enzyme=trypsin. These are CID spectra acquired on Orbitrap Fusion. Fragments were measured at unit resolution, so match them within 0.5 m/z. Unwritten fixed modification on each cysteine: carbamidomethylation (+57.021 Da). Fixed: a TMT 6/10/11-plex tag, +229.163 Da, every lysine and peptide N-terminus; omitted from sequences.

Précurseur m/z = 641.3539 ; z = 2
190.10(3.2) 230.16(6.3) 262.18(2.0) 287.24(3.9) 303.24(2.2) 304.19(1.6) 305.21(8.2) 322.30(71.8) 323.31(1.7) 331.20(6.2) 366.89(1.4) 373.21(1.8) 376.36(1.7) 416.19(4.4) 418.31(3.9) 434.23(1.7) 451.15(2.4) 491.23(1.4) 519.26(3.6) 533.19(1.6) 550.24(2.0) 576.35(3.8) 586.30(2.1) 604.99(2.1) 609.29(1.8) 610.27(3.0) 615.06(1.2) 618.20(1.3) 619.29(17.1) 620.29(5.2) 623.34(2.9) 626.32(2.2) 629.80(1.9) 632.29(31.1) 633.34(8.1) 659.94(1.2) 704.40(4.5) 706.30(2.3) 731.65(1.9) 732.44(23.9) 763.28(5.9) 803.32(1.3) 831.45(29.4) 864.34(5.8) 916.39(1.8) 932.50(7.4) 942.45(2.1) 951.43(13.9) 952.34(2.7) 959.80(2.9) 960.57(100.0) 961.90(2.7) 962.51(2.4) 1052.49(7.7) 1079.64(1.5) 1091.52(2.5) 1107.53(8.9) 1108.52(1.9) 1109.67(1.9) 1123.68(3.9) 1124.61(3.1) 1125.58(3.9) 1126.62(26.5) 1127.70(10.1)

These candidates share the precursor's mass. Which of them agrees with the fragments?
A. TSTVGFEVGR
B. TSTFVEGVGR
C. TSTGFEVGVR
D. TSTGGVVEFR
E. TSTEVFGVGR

Answer: D

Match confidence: almost certain, 99%
Assigned peaks:
322.30	y_2+
451.15	y_3+
550.24	y_4+
706.30	y_6+
763.28	y_7+
864.34	y_8+
951.43	y_9+
331.20	b_1+
418.31	b_2+
519.26	b_3+
576.35	b_4+
732.44	b_6+
831.45	b_7+
960.57	b_8+
1107.53	b_9+
305.21	y_2-NH3+
942.45	b_8-H2O+
303.24	a_1+
704.40	a_6+
932.50	a_8+
632.29	precursor-H2O++
952.34	y_9+ isotope
1108.52	b_9+ isotope